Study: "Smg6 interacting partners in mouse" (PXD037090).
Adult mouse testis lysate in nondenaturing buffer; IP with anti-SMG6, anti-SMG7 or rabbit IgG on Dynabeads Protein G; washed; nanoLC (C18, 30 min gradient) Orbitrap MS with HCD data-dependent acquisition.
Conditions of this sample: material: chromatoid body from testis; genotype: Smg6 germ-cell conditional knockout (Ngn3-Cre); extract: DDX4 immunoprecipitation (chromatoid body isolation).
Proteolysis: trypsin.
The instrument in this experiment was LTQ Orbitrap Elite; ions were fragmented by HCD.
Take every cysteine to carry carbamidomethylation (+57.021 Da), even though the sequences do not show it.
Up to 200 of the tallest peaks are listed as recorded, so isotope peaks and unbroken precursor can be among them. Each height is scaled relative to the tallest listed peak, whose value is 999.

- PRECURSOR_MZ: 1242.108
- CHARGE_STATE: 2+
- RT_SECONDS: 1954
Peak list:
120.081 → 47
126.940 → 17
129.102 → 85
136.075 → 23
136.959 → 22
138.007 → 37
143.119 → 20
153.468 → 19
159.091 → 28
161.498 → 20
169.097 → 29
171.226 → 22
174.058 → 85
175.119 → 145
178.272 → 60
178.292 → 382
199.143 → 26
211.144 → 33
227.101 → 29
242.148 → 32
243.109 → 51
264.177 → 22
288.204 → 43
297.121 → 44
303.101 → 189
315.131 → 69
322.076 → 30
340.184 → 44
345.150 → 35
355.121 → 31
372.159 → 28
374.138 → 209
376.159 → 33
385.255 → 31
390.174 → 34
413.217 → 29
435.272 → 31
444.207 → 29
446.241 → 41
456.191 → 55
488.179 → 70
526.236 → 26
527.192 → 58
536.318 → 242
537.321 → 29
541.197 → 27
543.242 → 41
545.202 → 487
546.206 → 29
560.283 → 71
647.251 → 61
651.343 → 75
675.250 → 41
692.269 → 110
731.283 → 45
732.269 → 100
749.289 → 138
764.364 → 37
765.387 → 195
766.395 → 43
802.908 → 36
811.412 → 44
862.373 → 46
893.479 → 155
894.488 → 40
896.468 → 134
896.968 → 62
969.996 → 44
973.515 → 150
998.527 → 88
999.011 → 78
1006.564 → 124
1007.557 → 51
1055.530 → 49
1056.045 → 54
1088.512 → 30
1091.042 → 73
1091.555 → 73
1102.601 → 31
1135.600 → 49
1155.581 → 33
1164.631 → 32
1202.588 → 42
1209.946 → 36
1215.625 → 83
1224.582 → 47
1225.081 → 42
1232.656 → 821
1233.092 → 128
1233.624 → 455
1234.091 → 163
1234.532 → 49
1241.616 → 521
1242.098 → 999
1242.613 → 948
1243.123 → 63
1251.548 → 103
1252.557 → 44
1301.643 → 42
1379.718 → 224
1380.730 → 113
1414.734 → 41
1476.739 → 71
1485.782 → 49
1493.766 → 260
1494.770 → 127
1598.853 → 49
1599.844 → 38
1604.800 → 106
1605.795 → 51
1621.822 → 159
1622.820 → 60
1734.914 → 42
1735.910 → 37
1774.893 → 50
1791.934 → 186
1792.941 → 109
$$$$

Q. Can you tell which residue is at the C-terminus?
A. Arginine, R.

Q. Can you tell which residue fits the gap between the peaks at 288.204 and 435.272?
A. The gap comes to 147.068. The residue that fits is phenylalanine (F), residue mass 147.068.

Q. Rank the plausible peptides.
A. [+42.0106]-MEANGFGLQNFPELKNDTFLR
P(correct): 0.99

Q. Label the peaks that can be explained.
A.
mz,ion
120.081,immonium F
174.058,b1+
175.119,y1+
227.101,internal-PE
242.148,internal-LQ
243.109,internal-QN
288.204,y2+
303.101,b2+
315.131,internal-EAN
340.184,internal-PEL
374.138,b3+
376.159,internal-NGFG
390.174,internal-QNF
435.272,y3+
446.241,internal-FGLQ
488.179,b4+
527.192,b5-H2O+
536.318,y4+
537.321,y4+ isotope
545.202,b5+
546.206,b5+ isotope
651.343,y5+
675.250,b6-NH3+
692.269,b6+
731.283,b7-H2O+
732.269,b7-NH3+
749.289,b7+
765.387,y6+
766.395,y6+ isotope
802.908,y13-NH3++
811.412,y13++
862.373,b8+
893.479,y7+
894.488,y7+ isotope
896.468,y15++
896.968,y15++ isotope
969.996,y16++
998.527,y17++
1006.564,y8+
1055.530,y18++
1091.042,y19++
1135.600,y9+
1155.581,y20++
1215.625,y10-NH3+
1232.656,y10+
1233.092,prec-H2O++
1234.532,b11-NH3+
1242.098,prec++
1251.548,b11+
1252.557,b11+ isotope
1379.718,y11+
1380.730,y11+ isotope
1476.739,y12-NH3+
1493.766,y12+
1494.770,y12+ isotope
1604.800,y13-NH3+
1605.795,y13-NH3+ isotope
1621.822,y13+
1622.820,y13+ isotope
1734.914,y14+
1735.910,y14+ isotope
1774.893,y15-NH3+
1791.934,y15+
1792.941,y15+ isotope

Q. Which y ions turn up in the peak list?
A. y1, y2, y3, y4, y5, y6, y7, y8, y9, y10, y11, y12, y13, y14, y15, y16, y17, y18, y19 and y20.

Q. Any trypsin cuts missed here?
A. 1 (after K15).

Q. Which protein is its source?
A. Uroporphyrinogen decarboxylase (Urod, P70697), residues 1 to 21.